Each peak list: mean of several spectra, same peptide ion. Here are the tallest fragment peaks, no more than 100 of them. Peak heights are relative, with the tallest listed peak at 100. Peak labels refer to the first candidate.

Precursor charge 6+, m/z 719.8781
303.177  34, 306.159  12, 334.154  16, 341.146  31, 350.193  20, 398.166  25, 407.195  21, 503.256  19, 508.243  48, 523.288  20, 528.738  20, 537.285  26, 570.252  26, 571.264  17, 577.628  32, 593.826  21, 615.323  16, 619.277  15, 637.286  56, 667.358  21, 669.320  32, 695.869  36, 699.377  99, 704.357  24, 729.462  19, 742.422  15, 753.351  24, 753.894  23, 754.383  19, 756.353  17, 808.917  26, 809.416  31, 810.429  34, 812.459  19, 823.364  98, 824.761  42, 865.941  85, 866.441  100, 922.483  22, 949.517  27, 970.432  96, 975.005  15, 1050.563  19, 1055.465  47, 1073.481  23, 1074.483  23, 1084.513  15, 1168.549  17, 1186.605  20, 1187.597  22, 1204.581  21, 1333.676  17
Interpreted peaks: 303.177 = y2 +QR | 503.256 = y4 +AE | 699.377 = y6 +PV | 350.193 = y6(2+) | 812.459 = y7 +L | 949.517 = y8 +H | 1050.563 = y9 +T | 704.357 = y12(2+) +YGH | 753.894 = y13(2+) +V | 810.429 = y14(2+) +L | 742.422 = b6 | 537.285 = b9(2+) +HGH | 593.826 = b10(2+) +L | 667.358 = b11(2+) +F | 695.869 = b12(2+) +G | 808.917 = b14(2+) +PE | 865.941 = b15(2+) +N | 577.628 = b15(3+) | 922.483 = b16(2+) +L | 615.323 = b16(3+) | 341.146 = internal-PEN | 398.166 = internal-GPEN | 754.383 = y13(2+) 13C | 809.416 = b14(2+) 13C | 866.441 = b15(2+) 13C
Leading candidate: Q(-17.03)RLFLTHGHLFGPENLPALNQNDVLVYGHTHLPVAEQR [0.90]
Mods: cyclisation to pyroglutamate on Q1
Formula: C196H297N57O54
Monoisotopic mass: 4313.2246 Da
Protein: Phosphodiesterase YfcE (yfcE, P67095)
Position in protein: 99-136

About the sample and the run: Species sampled: Escherichia coli. The fragments were produced by HCD.